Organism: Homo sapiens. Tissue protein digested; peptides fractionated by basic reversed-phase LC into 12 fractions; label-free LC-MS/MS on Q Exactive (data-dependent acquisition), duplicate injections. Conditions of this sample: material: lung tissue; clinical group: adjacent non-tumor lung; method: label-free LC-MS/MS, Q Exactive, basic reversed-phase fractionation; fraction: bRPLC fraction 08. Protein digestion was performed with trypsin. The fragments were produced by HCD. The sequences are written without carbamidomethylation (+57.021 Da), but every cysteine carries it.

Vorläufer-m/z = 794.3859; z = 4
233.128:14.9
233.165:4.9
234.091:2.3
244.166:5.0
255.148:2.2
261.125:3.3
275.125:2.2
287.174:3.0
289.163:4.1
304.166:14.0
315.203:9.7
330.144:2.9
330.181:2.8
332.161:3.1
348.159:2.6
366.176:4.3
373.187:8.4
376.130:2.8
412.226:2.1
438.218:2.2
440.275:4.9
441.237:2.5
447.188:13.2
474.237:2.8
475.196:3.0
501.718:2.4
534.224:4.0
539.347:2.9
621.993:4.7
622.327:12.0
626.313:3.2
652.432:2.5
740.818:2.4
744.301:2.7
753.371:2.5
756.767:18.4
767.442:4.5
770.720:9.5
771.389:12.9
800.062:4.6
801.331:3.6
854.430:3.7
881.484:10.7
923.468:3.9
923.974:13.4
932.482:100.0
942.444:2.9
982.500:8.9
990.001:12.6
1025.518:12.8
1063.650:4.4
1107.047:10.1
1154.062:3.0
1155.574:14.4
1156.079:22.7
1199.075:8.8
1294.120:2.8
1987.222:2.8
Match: [+43.0058]-FLCTGGVSPYADPNTCRGDSGGPLIVHKR
Match probability: 90%
PTMs: carbamylation on the N-terminus
Molecular formula: C135H212N42O43S2
Explained intensity: 61%
Bonds covered: 11 of 28
Source protein: Complement factor B (CFB, P00751)
Location: 680-708
Observed mass: 3173.514 Da
Order taken from the database: F1-L2, C3-V7, P13-D19, S20-L24, H27-R29
Ion assignments: 440.275 y3+ +HKR; 539.347 y4+ +V; 652.432 y5+ +I; 1063.650 y10+; 932.482 y17++; 621.993 y17+++; 990.001 y18++ +D; 1025.518 y19++ +A; 1107.047 y20++ +Y; 1155.574 y21++ +P; 770.720 y21+++; 1199.075 y22++ +S; 304.166 b2+ +[+43.0058]-FL; 923.468 y17-H2O++; 923.974 y17-NH3++; 233.128 internal PY-CO; 261.125 internal PY; 332.161 internal PYA; 376.130 internal NTC; 447.188 internal PYAD; 1156.079 y21++ isotope